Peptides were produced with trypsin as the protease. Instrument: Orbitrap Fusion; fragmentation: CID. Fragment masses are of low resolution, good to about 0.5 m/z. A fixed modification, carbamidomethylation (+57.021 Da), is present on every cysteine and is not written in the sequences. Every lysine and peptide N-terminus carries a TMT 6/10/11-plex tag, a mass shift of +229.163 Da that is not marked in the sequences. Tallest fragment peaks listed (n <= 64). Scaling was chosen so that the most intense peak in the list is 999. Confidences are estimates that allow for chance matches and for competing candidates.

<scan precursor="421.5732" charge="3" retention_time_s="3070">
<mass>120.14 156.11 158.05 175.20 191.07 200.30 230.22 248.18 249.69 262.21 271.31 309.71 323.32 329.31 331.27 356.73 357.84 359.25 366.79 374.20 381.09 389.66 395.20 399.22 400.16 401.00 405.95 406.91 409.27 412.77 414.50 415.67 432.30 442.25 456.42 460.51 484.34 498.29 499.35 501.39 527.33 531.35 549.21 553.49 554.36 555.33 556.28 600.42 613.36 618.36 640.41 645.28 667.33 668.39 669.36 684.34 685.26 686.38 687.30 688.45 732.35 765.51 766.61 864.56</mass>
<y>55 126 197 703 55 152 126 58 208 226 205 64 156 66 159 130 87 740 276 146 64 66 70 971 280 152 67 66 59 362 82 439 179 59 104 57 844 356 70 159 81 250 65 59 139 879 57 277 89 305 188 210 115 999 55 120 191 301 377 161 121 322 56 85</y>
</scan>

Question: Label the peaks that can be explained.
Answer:
immonium F 120.14
y1 175.20
y3++ 200.30
y4++ 249.69
y2 262.21
b4++ 309.71
y5++ 323.32
b1 331.27
y6++ 366.79
b5-H2O++ 374.20
y3 399.22
y3 M+1 400.16
prec-H2O+++ 415.67
b2 432.30
y4 498.29
y4 M+1 499.35
b7++ 501.39
b3 531.35
b4-H2O 600.42
b4 618.36
y5 645.28
y6 732.35
b5 765.51
b5 M+1 766.61
b6 864.56

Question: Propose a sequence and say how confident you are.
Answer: TTVSFVHSR
Chance of being right: 99%

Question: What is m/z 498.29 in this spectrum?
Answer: Peak at m/z 498.29, assigned y4: the last 4 residues (VHSR), charge 1+.

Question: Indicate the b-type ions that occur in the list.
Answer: b1, b2, b3, b4, b5, b6 and b7.